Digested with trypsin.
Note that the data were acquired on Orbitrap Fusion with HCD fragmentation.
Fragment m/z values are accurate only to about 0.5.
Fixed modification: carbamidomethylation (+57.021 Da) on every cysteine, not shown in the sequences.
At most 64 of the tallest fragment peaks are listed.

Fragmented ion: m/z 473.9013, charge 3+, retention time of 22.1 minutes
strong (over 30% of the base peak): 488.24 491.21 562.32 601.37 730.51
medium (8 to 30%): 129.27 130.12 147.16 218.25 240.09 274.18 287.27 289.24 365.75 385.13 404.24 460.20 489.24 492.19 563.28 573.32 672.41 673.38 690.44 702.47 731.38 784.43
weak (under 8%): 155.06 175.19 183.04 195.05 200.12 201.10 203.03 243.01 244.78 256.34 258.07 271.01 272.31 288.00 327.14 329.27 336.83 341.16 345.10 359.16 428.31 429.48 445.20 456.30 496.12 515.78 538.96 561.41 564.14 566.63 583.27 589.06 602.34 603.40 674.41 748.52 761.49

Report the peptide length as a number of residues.
A total of 13 residues.

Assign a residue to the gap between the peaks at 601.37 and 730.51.
Peak-to-peak difference 129.14; matches glutamate (E), residue mass 129.04.

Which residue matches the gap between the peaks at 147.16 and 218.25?
They sit 71.09 apart, and that matches alanine (A) (residue mass 71.04).

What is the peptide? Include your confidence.
MRAEIEQASDAAK [secure]

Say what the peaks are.
488.24 (b4), 601.37 (b5), 562.32 (y6), 730.51 (b6), 491.21 (y5), 690.44 (y7), 673.38 (y7-NH3), 289.24 (y3), 147.16 (y1), 218.25 (y2), 489.24 (b4 isotope), 573.32 (a5), 365.75 (b6++), 492.19 (y5 isotope), 731.38 (b6 isotope), 672.41 (y7-H2O), 563.28 (y6 isotope), 404.24 (y4), 602.34 (b5 isotope), 674.41 (y7-NH3 isotope), 359.16 (b3)

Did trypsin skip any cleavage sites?
Yes, 1; the enzyme did not cut after R2.

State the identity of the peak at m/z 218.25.
m/z 218.25 is y2: the last 2 residues (AK), charge 1+.

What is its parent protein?
Peptide chain release factor 2 (prfB, A0AAX3W9U9), residues 1 to 13.

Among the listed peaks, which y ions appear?
y1, y2, y3, y4, y5, y6 and y7.